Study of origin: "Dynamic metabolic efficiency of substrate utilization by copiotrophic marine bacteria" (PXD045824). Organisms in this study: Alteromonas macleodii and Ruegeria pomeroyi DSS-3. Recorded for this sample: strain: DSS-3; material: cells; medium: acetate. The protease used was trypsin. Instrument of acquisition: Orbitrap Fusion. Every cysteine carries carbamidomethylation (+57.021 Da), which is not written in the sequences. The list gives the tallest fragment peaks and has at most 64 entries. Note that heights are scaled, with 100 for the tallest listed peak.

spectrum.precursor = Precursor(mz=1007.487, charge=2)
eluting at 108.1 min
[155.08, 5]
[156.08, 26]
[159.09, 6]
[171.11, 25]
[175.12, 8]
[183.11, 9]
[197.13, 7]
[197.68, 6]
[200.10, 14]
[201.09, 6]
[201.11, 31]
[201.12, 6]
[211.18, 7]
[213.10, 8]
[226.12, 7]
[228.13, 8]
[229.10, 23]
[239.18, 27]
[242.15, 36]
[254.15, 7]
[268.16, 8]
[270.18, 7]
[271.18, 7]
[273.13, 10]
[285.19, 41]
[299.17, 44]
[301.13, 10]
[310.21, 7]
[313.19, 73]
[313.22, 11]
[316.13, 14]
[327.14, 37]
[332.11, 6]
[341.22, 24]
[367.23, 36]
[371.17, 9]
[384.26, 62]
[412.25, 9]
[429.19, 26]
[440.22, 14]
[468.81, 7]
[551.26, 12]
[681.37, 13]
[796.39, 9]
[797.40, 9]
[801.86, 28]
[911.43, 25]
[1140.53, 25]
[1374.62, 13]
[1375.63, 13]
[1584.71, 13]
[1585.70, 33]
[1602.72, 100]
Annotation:
m/z 156.08: y_1 +H
m/z 213.10: y_2 +G
m/z 327.14: y_3 +N
m/z 440.22: y_4 +I
m/z 681.37: y_6 +LQ
m/z 796.39: y_7 +D
m/z 911.43: y_8 +D
m/z 1140.53: y_10 +TQ
m/z 1374.62: y_12 +SF
m/z 1602.72: y_14 +PM
m/z 801.86: y_14++
m/z 171.11: b_2 +VA
m/z 242.15: b_3 +A
m/z 299.17: b_4 +G
m/z 412.25: b_5 +L
m/z 551.26: y_5-NH3
m/z 1584.71: y_14-H2O
m/z 1585.70: y_14-NH3
m/z 271.18: a_4
m/z 384.26: a_5
m/z 200.10: internal-AAG
m/z 201.11: internal-PM-CO
m/z 228.13: internal-IN
m/z 229.10: internal-PM
m/z 268.16: internal-GLP
m/z 313.19: internal-AAGL
m/z 316.13: internal-PMS
m/z 797.40: y_7 isotope
m/z 1375.63: y_12 isotope
Putative IDs:
- VAAGLPMSFTQDDLQINGH	0.99
Calculated monoisotopic mass: 2012.9626 Da
Matched intensity: 71%
Backbone bonds with an ion: 13 of 18
Measured neutral mass: 2012.959 Da
Order not shown by the fragments: V1-A2, P6-M7, S8-F9, T10-Q11, L14-Q15